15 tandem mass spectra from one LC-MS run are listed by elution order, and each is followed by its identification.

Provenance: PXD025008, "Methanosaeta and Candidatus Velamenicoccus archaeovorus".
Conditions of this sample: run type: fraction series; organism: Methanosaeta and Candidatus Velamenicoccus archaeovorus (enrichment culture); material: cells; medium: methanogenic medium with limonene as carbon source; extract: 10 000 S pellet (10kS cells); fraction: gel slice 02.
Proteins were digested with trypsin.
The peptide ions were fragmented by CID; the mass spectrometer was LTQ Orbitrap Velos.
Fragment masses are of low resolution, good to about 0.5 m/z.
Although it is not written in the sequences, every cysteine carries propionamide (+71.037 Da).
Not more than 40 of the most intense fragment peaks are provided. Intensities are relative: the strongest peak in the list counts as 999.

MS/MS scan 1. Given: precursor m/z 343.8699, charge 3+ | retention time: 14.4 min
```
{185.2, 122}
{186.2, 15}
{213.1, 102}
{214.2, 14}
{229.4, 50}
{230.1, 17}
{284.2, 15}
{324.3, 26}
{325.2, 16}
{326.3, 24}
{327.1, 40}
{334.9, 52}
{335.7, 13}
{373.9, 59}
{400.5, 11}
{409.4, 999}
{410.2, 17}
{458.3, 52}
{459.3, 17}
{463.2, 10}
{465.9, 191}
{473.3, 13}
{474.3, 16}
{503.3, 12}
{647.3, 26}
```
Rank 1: VLAVGDEAKK (probable)
Error: +1.2 ppm | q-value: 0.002 | Neutral mass: 1028.588 Da
Ions assigned:
ion	m/z
y6	647.3
y6++	324.3
y7++	373.9
y8++	409.4
y9++	465.9
b2	213.1
y4-NH3	458.3
a2	185.2
y4-NH3 M+1	459.3

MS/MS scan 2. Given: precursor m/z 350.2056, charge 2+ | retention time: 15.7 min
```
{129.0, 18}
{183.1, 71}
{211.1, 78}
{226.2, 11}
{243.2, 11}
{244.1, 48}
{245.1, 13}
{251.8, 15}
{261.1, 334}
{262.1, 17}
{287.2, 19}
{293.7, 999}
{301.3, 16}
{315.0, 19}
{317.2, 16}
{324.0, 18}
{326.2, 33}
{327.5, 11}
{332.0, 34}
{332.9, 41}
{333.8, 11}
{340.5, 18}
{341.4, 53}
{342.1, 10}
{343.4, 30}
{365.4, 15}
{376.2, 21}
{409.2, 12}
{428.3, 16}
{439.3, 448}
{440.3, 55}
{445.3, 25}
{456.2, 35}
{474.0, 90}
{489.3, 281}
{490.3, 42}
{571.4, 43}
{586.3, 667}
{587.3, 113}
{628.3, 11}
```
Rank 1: AGDVIPK (probable)
Error: +0.5 ppm | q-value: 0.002 | Neutral mass: 698.397 Da
Ions assigned:
ion	m/z
y5	571.4
b5	456.2
y4-NH3 or b5-NH3	439.3
parent-H2O++	341.4

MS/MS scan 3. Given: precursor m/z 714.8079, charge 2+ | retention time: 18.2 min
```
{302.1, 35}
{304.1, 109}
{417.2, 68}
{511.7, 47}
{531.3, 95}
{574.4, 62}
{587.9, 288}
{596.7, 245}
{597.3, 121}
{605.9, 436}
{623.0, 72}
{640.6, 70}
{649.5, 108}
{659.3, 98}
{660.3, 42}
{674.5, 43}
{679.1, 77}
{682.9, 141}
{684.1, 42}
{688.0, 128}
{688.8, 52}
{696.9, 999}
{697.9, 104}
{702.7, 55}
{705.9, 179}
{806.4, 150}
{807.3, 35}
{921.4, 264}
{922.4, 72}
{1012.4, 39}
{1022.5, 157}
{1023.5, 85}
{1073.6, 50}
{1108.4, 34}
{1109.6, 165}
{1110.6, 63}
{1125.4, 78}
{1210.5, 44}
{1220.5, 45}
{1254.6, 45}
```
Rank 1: MSTSTDM(+15.99)QNIER (confident)
Error: -0.6 ppm | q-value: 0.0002 | Neutral mass: 1427.601 Da
Ions assigned:
ion	m/z
y2	304.1
y3	417.2
y4	531.3
y5	659.3
y6	806.4
y7	921.4
y8	1022.5
y8++	511.7
y9	1109.6
y10	1210.5
y10++	605.9
y11++	649.5
b9	1012.4
b10	1125.4
b11	1254.6
b3-H2O	302.1
b10-NH3	1108.4
parent-H2O++	705.9
y5 M+1	660.3
y6 M+1	807.3
y7 M+1	922.4
y8 M+1	1023.5
y9 M+1	1110.6

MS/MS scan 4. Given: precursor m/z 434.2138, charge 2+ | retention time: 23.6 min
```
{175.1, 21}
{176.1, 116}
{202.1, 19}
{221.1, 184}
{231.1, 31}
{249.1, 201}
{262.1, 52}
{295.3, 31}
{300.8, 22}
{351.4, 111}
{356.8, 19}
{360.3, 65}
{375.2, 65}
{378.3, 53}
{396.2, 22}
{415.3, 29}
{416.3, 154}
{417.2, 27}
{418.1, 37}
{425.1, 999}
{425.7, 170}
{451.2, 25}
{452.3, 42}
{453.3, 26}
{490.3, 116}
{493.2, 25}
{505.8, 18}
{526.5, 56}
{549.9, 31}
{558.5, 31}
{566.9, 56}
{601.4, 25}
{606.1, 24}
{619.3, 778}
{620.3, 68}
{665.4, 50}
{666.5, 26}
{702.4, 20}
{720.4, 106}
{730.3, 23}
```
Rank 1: FTEDLSR (confident)
Error: -0.4 ppm | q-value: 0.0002 | Neutral mass: 866.413 Da
Ions assigned:
ion	m/z
y1	175.1
y2	262.1
y3	375.2
y4	490.3
y5	619.3
y6	720.4
b2	249.1
b3	378.3
b4	493.2
y5-H2O	601.4
y6-H2O	702.4
b2-H2O	231.1
b3-H2O	360.3
a2	221.1
parent-H2O++	425.1
y5 M+1	620.3

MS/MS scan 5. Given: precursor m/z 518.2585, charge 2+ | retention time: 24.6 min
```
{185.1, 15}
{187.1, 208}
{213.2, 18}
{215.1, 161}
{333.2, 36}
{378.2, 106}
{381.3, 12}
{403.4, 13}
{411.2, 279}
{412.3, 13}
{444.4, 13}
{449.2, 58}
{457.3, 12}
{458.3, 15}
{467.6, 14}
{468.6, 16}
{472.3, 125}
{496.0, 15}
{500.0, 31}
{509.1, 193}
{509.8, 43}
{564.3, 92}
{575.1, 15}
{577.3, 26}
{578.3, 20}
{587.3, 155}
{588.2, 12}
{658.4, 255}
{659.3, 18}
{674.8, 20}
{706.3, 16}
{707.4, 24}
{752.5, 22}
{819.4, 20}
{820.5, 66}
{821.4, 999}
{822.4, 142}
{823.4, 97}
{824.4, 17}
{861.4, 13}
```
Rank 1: TLYADPAER (confident)
Error: -0.8 ppm | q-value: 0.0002 | Neutral mass: 1034.502 Da
Ions assigned:
ion	m/z
y4	472.3
y5	587.3
y6	658.4
y7	821.4
y7++	411.2
b2	215.1
b3	378.2
b4	449.2
b5	564.3
b8	861.4
a2	187.1
parent-H2O++	509.1
y5 M+1	588.2
y6 M+1	659.3
y7 M+1	822.4

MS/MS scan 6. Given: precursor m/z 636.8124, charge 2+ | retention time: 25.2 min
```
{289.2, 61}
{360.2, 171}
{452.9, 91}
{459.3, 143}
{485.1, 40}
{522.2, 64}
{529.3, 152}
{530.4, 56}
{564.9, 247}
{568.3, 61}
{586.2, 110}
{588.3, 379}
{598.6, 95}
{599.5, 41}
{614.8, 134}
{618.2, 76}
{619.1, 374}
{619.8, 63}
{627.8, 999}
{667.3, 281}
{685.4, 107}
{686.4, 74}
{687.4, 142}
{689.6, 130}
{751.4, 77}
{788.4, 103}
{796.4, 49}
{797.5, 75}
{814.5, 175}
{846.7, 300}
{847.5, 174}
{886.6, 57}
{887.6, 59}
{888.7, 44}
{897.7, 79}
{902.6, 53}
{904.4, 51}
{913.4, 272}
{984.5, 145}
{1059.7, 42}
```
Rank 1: (-17.03)-QTGTNTVEVANR (confident)
Error: -0.3 ppm | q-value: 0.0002 | Neutral mass: 1271.610 Da
Ions assigned:
ion	m/z
y2	289.2
y3	360.2
y4	459.3
y5	588.3
y6	687.4
y7	788.4
y8	902.6
b5	485.1
b6	586.2
b7	685.4
b8	814.5
b9	913.4
b10	984.5
b6-H2O	568.3
b7-H2O	667.3
b8-H2O	796.4
b8-NH3	797.5
parent-H2O++	627.8

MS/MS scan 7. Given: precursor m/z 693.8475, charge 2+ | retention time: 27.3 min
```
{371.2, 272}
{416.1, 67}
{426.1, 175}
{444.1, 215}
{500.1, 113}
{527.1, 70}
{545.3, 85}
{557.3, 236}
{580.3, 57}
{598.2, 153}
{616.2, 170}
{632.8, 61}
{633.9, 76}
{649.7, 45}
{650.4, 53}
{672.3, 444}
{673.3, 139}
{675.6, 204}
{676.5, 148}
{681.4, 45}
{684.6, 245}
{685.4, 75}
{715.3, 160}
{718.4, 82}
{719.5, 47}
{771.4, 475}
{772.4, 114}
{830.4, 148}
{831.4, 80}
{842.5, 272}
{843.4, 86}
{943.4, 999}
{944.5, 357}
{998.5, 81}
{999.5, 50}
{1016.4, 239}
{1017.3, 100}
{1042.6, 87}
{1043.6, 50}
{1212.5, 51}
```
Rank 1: AGDTVTAVDGEPVR (confident)
Error: +1.3 ppm | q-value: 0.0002 | Neutral mass: 1385.680 Da
Ions assigned:
ion	m/z
y3	371.2
y4	500.1
y5	557.3
y6	672.3
y7	771.4
y8	842.5
y9	943.4
y10	1042.6
b5	444.1
b6	545.3
b7	616.2
b8	715.3
b9	830.4
b11	1016.4
b13	1212.5
b5-H2O	426.1
b6-H2O	527.1
b7-H2O	598.2
b11-H2O	998.5
a5	416.1
parent-H2O++	684.6
y6 M+1	673.3
y7 M+1	772.4
b9 M+1	831.4
y8 M+1	843.4
y9 M+1	944.5
b11-H2O M+1	999.5
b11 M+1	1017.3
y10 M+1	1043.6

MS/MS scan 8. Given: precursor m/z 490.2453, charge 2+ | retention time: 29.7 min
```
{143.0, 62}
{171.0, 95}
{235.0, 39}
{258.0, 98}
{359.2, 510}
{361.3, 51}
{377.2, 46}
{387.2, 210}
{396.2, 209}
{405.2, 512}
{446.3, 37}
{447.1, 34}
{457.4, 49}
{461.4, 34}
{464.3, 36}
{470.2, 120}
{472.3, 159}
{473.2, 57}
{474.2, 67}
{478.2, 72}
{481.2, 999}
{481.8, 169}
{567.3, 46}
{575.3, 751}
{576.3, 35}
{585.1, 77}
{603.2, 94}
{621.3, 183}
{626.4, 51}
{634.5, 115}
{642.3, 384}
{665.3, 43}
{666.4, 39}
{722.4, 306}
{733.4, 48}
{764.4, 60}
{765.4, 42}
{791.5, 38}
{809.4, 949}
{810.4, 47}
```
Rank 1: GISFSEPSR (confident)
Error: -1.0 ppm | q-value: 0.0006 | Neutral mass: 978.476 Da
Ions assigned:
ion	m/z
y3	359.2
y5	575.3
y6	722.4
y7	809.4
b2	171.0
b3	258.0
b4	405.2
b6	621.3
y4-H2O	470.2
y7-H2O	791.5
y7-H2O++	396.2
b4-H2O	387.2
b5-H2O	474.2
b6-H2O	603.2
a2	143.0
a4	377.2
a5	464.3
parent-H2O++	481.2
y5 M+1	576.3
y7 M+1	810.4

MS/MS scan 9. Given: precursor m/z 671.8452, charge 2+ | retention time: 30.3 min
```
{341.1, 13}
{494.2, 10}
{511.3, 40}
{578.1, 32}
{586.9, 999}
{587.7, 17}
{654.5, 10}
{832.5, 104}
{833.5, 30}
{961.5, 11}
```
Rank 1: GLPNEPSTSEALK (probable)
Error: -1.3 ppm | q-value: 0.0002 | Neutral mass: 1341.676 Da
Ions assigned:
ion	m/z
y8	832.5
y11++	586.9
b5	511.3
b5-NH3	494.2
y8 M+1	833.5

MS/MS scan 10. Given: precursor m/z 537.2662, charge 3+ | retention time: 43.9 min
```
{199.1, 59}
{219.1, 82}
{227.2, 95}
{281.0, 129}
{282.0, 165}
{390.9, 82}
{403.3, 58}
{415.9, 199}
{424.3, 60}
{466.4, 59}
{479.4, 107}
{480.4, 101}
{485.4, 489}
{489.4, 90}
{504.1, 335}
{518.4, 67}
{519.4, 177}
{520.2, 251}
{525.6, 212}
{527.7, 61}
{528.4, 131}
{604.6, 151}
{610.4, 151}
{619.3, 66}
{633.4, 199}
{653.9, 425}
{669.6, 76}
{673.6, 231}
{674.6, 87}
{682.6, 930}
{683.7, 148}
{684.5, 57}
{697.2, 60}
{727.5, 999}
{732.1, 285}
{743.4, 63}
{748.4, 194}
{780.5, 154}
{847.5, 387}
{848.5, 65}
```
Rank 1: FVRPQDSFDELEK (confident)
Error: -1.0 ppm | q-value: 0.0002 | Neutral mass: 1608.777 Da
Ions assigned:
ion	m/z
y4	518.4
y5	633.4
y6	780.5
y6++	390.9
y10++	604.6
y11++	682.6
y12++	732.1
b3	403.3
b6	743.4
b7++	415.9
b8++	489.4
b5-H2O	610.4
a2	219.1

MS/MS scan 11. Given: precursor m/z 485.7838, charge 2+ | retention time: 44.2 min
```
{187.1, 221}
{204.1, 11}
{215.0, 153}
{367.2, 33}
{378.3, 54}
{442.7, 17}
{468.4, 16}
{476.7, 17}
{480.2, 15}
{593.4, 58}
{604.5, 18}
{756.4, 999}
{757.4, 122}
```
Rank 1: TIYILYGK (confident)
Error: -0.5 ppm | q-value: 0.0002 | Neutral mass: 969.553 Da
Ions assigned:
ion	m/z
y2	204.1
y3	367.2
y5	593.4
y6	756.4
b2	215.0
b3	378.3
a2 or y2-NH3	187.1
y6 M+1	757.4

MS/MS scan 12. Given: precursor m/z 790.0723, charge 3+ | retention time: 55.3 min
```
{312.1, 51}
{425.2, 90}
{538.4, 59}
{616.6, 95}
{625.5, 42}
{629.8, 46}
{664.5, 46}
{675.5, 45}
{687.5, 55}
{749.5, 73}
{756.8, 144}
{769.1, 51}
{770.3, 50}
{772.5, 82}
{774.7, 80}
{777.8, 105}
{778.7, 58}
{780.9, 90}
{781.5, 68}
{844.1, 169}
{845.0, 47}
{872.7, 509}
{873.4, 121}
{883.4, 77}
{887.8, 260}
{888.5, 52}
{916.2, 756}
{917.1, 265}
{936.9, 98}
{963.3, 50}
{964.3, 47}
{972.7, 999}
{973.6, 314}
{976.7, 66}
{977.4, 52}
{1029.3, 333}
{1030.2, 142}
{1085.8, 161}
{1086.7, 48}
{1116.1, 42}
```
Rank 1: TPLIISGPTDDSVDKYYTINR (probable)
Error: -0.3 ppm | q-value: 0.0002 | Neutral mass: 2367.195 Da
Ions assigned:
ion	m/z
y10++	629.8
y11++	687.5
y14++	844.1
y15++	872.7
y16++	916.2
y17++	972.7
y18++	1029.3
y19++	1085.8
y20+++	756.8
b3	312.1
b4	425.2
b5	538.4
b6	625.5
b7-H2O	664.5

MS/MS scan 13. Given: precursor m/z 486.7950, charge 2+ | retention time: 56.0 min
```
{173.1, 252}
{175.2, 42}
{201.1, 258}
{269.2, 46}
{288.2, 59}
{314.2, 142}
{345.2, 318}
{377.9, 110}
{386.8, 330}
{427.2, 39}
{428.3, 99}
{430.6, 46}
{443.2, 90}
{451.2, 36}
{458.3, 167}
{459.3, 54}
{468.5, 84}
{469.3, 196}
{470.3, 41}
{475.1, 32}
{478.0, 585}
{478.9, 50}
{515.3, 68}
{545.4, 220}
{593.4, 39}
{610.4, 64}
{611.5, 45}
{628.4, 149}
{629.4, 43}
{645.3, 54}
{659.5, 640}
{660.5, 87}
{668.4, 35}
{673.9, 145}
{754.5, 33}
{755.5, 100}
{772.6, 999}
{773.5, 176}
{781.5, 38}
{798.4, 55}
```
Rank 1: SLLNSLGLR (confident)
Error: -1.0 ppm | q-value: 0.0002 | Neutral mass: 971.575 Da
Ions assigned:
ion	m/z
y1	175.2
y2	288.2
y3	345.2
y4	458.3
y5	545.4
y6	659.5
y7	772.6
y7++	386.8
y8++	443.2
b2	201.1
b3	314.2
b4	428.3
b5	515.3
b6	628.4
b8	798.4
y7-H2O	754.5
y7-NH3	755.5
y7-H2O++	377.9
b6-H2O	610.4
b7-NH3	668.4
b8-NH3	781.5
a2	173.1
parent-H2O++	478.0
y4 M+1	459.3
b6 M+1	629.4
y6 M+1	660.5
y7 M+1	773.5

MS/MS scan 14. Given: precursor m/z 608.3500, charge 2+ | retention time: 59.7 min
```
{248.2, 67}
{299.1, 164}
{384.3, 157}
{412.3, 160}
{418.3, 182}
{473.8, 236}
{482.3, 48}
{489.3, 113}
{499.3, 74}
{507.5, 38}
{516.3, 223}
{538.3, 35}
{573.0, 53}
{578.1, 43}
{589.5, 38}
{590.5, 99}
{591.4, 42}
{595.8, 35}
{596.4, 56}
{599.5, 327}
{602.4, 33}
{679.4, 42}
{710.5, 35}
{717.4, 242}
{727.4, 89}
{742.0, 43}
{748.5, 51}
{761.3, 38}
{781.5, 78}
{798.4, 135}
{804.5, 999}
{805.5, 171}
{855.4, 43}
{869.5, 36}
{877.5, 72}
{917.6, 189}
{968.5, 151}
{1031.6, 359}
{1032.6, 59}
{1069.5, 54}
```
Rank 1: ALNISDLAGLTK (confident)
Error: -1.3 ppm | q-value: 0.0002 | Neutral mass: 1214.685 Da
Ions assigned:
ion	m/z
y2	248.2
y4	418.3
y5	489.3
y6	602.4
y7	717.4
y8	804.5
y9	917.6
y10	1031.6
y10++	516.3
y11++	573.0
b3	299.1
b4	412.3
b5	499.3
b7	727.4
b8	798.4
b9	855.4
b10	968.5
b11	1069.5
b5-NH3	482.3
b6-H2O	596.4
b7-NH3	710.5
b8-NH3	781.5
a4	384.3
parent-H2O++	599.5
y8 M+1	805.5
y10 M+1	1032.6

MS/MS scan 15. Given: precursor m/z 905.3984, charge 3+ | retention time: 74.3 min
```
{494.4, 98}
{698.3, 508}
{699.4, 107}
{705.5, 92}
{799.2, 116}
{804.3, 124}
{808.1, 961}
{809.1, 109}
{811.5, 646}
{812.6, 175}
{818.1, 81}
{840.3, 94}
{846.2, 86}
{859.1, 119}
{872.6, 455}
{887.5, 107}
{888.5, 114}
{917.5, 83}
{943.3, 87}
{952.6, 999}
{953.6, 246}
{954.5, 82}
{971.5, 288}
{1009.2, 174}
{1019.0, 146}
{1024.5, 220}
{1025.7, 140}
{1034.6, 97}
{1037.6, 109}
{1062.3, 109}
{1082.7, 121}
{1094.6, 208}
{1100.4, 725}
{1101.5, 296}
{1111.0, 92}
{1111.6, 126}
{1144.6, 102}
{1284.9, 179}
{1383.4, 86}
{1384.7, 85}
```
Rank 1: VMADDFEYEPWGSYNVIGFM(+15.99)AEK (probable)
Error: +0.6 ppm | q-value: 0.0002 | Neutral mass: 2713.173 Da
Ions assigned:
ion	m/z
y4	494.4
y6	698.3
y7	811.5
y9	1024.5
y14++	808.1
y15++	872.6
b8	971.5
b9	1100.4
b11	1383.4
b14++	846.2
b16++	952.6
b17++	1009.2
b18++	1037.6
b19++	1111.0
b22++	1284.9
b16-H2O++ or a8	943.3
y6 M+1	699.4
y7 M+1	812.6
y9 M+1	1025.7
b9 M+1	1101.5